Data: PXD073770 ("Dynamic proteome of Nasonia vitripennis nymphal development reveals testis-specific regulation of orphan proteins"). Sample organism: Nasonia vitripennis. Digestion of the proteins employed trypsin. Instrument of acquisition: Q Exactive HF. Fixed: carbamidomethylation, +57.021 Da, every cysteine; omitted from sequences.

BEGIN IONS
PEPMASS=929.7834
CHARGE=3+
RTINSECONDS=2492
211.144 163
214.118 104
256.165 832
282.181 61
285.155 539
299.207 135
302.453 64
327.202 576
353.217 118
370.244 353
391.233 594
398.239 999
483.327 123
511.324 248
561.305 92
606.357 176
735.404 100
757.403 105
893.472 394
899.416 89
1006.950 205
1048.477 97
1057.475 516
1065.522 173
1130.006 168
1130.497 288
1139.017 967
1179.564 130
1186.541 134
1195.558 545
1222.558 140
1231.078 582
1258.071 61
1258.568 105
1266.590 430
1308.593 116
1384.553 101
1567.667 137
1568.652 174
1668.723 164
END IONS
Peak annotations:
y3	391.233
y5	606.357
y6	735.404
y8	893.472
y10	1065.522
y11	1179.564
y12	1308.593
y15	1567.667
y16	1668.723
y19++	1006.950
y20++	1057.475
y21++	1139.017
y22++	1195.558
y23++	1231.078
y24++	1266.590
b3	256.165
b4	327.202
b5	398.239
b6	511.324
y10-NH3	1048.477
y21-H2O++	1130.006
y21-NH3++	1130.497
y22-H2O++	1186.541
y23-NH3++	1222.558
y24-NH3++	1258.071
a4	299.207
a5	370.244
a6	483.327
y24-NH3++ isotope	1258.568
Best hit: AAIAAIYTSEKTGSDENGDGTESKPFK (confidence 99%)
Modified residues: none; Chemical formula: C119H187N31O46; Mass error: +1.3 ppm; Source protein: Asparagine--tRNA ligase, cytoplasmic (100117945, A0A7M7Q0Y8); Protein positions: 8-34; Organism: Nasonia vitripennis; Observed mass: 2786.328 Da; Order not fixed by the main ion series: A1-I3, S9-K11, G13-D15, G18-D19, G20-T21, S23-K24, P25-K27